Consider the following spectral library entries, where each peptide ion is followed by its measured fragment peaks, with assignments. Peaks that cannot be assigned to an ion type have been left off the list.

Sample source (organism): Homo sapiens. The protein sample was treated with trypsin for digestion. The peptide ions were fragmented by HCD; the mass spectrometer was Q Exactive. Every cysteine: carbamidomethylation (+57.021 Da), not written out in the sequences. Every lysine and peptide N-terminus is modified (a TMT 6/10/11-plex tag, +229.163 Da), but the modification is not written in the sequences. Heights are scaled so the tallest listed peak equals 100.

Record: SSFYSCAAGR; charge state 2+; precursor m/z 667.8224
120.081 8.9 immonium F
133.043 11.8 immonium C(cam)
136.076 28.2 immonium Y
158.092 21.6 y1-NH3
175.119 34.3 y1
215.114 10.3 y2-NH3
230.170 100.0 cleaved tag
232.075 3.4 internal CA
232.141 5.3 y2
286.151 10.1 y3-NH3
289.207 13.5 a1
317.202 21.2 b1
319.108 3.9 internal SCA
374.216 9.1 y4
376.240 9.7 a2
386.223 3.5 b2-H2O
404.233 17.9 b2
523.306 18.8 a3
534.245 11.2 y5
551.302 47.4 b3
621.277 11.0 y6
658.816 8.5 precursor-H2O++
686.371 12.8 a4
714.365 29.8 b4
783.383 7.9 b5-H2O
784.338 8.5 y7
801.396 21.6 b5
931.411 10.4 y8
933.434 10.3 a6
961.431 12.8 b6
1018.444 18.7 y9
1032.469 11.6 b7
1103.507 4.8 b8
Certainty: confident

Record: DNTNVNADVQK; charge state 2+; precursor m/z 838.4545
230.170 100.0 cleaved tag
345.197 33.4 b1
376.275 48.5 y1
431.243 7.4 a2
459.240 29.7 b2
487.311 7.7 y2-NH3
504.334 28.8 y2
560.287 15.6 b3
603.403 72.4 y3
674.331 62.4 b4
718.430 28.1 y4
745.403 12.2 a5
773.396 32.5 b5
789.467 13.9 y5
829.945 15.8 precursor-NH3++
887.440 13.2 b6
903.507 27.1 y6
958.477 11.3 b7
1073.505 73.5 b8
Certainty: confident

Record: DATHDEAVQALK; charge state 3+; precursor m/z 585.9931
228.134 3.6 internal VQ
230.170 37.8 cleaved tag
245.076 7.1 internal DE
253.093 6.8 internal HD
316.114 6.1 internal DEA
318.668 5.9 b4-H2O++
327.674 23.1 b4++
345.197 9.7 b1
376.181 4.2 b5-H2O++
376.275 44.4 y1
385.187 100.0 b5++
388.238 3.4 a2
416.234 10.6 b2
440.702 6.4 b6-H2O++
449.708 90.0 b6++
476.221 7.7 b7-H2O++
485.227 60.1 b7++
489.286 4.4 a3
489.360 30.9 y2
499.270 7.3 b3-H2O
517.282 40.1 b3
534.760 5.2 b8++
560.396 40.1 y3
626.346 4.9 a4
654.341 10.5 b4
670.442 5.3 y4-H2O
671.427 22.7 y4-NH3
688.456 24.8 y4
769.368 10.3 b5
787.522 8.3 y5
858.560 4.3 y6
898.408 6.1 b6
969.447 6.3 b7
Certainty: confident

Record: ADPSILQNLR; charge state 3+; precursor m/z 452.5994
158.093 6.0 y1-NH3
175.119 24.0 y1
200.140 4.6 internal NL-CO
228.134 3.5 internal NL
230.170 25.8 cleaved tag
242.150 8.7 internal LQ
243.109 5.7 internal QN
271.177 4.7 y2-NH3
273.212 7.3 a1
288.203 6.1 y2
301.208 14.3 b1
356.193 6.2 internal LQN
385.220 9.4 y3-NH3
402.246 15.1 y3
416.234 100.0 b2
512.295 6.9 y4-H2O
513.282 21.4 b3
530.305 43.5 y4
572.325 25.0 a4
582.309 38.1 b4-H2O
600.319 51.2 b4
626.362 3.4 y5-NH3
643.389 49.1 y5
685.408 16.8 a5
695.392 3.1 b5-H2O
713.404 11.4 b5
756.473 8.9 y6
Certainty: confident

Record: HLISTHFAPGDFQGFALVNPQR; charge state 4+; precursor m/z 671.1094
120.081 100.0 immonium F
158.092 5.1 y1-NH3
175.119 20.5 y1
177.102 7.6 internal GF-CO
205.098 7.5 internal GF
226.119 10.7 internal PQ
230.170 35.4 cleaved tag
270.108 28.6 internal PGD
276.134 9.7 internal FQ
286.151 5.9 y2-NH3
341.146 5.9 internal APGD
367.229 15.7 b1
383.204 25.3 y3-NH3
400.230 30.1 y3
417.176 6.7 internal PGDF
450.766 11.3 b6-H2O++
459.772 29.0 b6++
480.313 17.7 b2
497.247 12.5 y4-NH3
514.274 34.6 y4
533.306 30.6 b7++
545.235 5.1 internal PGDFQ
568.825 44.0 b8++
593.397 14.3 b3
602.256 5.5 internal PGDFQG
613.342 44.5 y5
680.429 9.8 b4
703.375 37.4 b11++
726.426 33.3 y6
763.470 15.5 b5-H2O
776.910 9.1 b12++
781.479 18.8 b5
797.463 36.4 y7
869.450 10.0 b14++
918.537 13.3 b6
1001.553 16.7 y9
1065.604 15.1 b7
1136.643 20.9 b8
Certainty: confident

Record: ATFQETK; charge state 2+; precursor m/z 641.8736
120.081 2.9 immonium F
230.170 100.0 cleaved tag
258.108 2.2 internal QE
273.212 19.7 a1
276.134 1.8 internal FQ
301.207 31.1 b1
358.264 1.9 y1-H2O
358.710 2.3 y4-H2O++
374.259 8.5 a2
376.276 32.1 y1
384.244 4.6 b2-H2O
402.255 22.9 b2
477.324 30.3 y2
521.328 10.8 a3
531.312 2.0 b3-H2O
549.323 16.8 b3
588.356 2.7 y3-H2O
606.365 18.7 y3
632.868 9.5 precursor-H2O++
649.386 7.9 a4
677.380 23.5 b4
716.415 2.3 y4-H2O
717.403 2.8 y4-NH3
734.424 17.5 y4
778.431 7.6 a5
806.422 20.9 b5
881.492 14.5 y5
907.473 2.4 b6
982.539 21.2 y6
Certainty: confident